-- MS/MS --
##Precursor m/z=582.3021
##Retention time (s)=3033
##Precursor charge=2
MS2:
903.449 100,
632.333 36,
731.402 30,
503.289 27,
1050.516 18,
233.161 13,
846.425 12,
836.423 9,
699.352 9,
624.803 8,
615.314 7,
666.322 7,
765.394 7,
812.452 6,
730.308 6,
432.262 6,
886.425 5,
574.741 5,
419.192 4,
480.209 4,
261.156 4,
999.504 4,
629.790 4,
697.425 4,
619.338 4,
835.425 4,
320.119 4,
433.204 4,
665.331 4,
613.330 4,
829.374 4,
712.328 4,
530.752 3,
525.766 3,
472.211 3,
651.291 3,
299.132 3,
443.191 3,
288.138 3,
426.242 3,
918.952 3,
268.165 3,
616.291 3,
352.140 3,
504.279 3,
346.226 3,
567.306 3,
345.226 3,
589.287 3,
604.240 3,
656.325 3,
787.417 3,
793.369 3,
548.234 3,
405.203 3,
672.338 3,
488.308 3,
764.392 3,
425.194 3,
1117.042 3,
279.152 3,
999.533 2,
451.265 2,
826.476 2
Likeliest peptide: LFGDVEASLGR
Chance of being right: 99%
Modified residues: none
Theoretical neutral mass: 1162.5982 Da
Mass error: -7.4 ppm
Explained intensity: 59%
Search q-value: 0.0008
Annotated peaks: 233.161 is a2; 261.156 is b2; 345.226 is y3; 419.192 is FGDV internal; 432.262 is y4; 433.204 is b4; 503.289 is y5; 525.766 is y10 2+; 615.314 is y6-NH3; 632.333 is y6; 731.402 is y7; 846.425 is y8; 886.425 is y9-NH3; 903.449 is y9; 1050.516 is y10

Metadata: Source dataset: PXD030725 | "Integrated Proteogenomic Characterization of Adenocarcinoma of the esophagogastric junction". The origin of the sample is Homo sapiens. Conditions of this sample: material: esophagogastric junction tissue. Protease: trypsin. MS/MS acquired on autoflex.